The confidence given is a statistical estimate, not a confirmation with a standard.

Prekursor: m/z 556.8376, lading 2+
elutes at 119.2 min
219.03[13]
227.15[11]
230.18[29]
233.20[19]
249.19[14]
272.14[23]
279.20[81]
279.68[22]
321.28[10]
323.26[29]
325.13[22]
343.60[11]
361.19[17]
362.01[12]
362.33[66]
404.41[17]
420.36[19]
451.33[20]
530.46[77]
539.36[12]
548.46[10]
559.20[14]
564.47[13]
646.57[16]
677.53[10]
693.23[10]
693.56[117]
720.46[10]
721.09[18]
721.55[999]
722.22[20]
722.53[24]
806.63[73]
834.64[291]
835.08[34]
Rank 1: [+304.2071]-GPVYLLF (leaning, 80%); alternatively none of these (doubtful, 20%)
Marked peaks: 279.20 = y2, 362.33 = b1, 530.46 = a3, 693.56 = a4, 721.55 = b4, 806.63 = a5, 834.64 = b5

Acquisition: Taxonomy: Homo sapiens. Proteins were subjected to digestion with trypsin. These are HCD spectra acquired on Orbitrap Eclipse. The fragment scans are low resolution (about ±0.5 m/z).